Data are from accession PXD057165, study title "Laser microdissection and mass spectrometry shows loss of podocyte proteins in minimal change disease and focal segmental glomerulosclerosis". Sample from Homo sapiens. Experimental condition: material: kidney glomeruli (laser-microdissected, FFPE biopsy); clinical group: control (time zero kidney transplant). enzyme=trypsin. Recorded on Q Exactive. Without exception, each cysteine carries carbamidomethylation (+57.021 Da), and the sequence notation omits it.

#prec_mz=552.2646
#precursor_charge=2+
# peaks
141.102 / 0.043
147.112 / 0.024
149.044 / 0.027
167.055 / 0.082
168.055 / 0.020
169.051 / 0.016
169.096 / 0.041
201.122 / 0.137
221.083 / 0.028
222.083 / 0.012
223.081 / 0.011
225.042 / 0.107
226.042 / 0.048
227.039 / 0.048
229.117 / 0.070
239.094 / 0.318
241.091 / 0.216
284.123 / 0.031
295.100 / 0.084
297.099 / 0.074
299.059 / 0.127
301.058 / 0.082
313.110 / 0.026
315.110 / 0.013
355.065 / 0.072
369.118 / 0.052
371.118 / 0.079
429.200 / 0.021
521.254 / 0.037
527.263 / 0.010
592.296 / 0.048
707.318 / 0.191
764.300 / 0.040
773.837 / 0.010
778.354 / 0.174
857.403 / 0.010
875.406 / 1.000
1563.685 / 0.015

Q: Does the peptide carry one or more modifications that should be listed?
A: Modifications to report: none.

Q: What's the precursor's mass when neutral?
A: Take the m/z, subtract 1.00728, multiply what remains by 2, and you get 1102.515 Da.

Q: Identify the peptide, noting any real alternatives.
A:
1. VEPADASGTEK (99%)

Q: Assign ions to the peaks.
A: y9 (875.41); y7 (707.32); y8 (778.35); a2 (201.12); b2 (229.12); y6 (592.30); internal PA-CO (141.10); internal PA (169.10); y5 (521.25); internal PAD (284.12); y1 (147.11); y9-H2O 2+ (429.20); y9-H2O (857.40)

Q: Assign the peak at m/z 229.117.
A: m/z 229.117, ion b2, the first 2 residues (VE), charge 1+.

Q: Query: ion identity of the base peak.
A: m/z 875.406: y9, the last 9 residues (PADASGTEK), charge 1+.

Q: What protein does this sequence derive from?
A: 4-trimethylaminobutyraldehyde dehydrogenase (ALDH9A1, P49189), residues 20 to 30.

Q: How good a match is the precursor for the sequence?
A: Using the theoretical m/z of 552.2644, one obtains an error of +0.4 ppm.